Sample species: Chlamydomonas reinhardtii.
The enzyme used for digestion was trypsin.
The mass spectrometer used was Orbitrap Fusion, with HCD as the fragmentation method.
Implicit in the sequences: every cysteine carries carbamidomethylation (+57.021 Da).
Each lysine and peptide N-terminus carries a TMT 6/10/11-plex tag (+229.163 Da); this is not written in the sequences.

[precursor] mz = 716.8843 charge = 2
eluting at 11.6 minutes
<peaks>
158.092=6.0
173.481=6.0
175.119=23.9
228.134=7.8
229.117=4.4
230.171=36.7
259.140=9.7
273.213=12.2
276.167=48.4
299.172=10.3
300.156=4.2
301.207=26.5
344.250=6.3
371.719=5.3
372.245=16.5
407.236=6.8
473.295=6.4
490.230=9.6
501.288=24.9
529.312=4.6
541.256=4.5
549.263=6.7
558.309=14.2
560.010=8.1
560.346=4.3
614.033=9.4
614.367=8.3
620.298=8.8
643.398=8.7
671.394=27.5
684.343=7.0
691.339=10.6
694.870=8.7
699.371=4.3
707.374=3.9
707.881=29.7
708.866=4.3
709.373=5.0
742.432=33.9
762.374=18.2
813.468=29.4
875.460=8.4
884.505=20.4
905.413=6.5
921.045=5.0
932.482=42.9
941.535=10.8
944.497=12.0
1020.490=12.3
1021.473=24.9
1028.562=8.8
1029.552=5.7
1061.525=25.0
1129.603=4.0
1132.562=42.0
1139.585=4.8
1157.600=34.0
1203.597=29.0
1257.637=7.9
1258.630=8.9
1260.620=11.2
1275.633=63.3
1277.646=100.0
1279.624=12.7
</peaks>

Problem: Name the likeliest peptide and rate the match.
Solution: AAEGLAAAGSETR (prob. 0.99)

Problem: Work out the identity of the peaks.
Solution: 276.167 (y2), 932.482 (y10), 1132.562 (y12), 230.171 (whole tag), 1157.600 (b11), 742.432 (b6), 707.881 (parent-H2O^2), 813.468 (b7), 671.394 (b5), 301.207 (b1), 1061.525 (y11), 501.288 (b3), 175.119 (y1), 884.505 (b8), 762.374 (y8), 372.245 (b2), 558.309 (b4), 273.213 (a1), 941.535 (b9), 691.339 (y7), 259.140 (y2-NH3), 620.298 (y6), 1028.562 (b10), 643.398 (a5), 875.460 (y9), 549.263 (y5), 473.295 (a3), 344.250 (a2), 158.092 (y1-NH3), 1139.585 (b11-H2O), 300.156 (internal-EGL), 1129.603 (a11)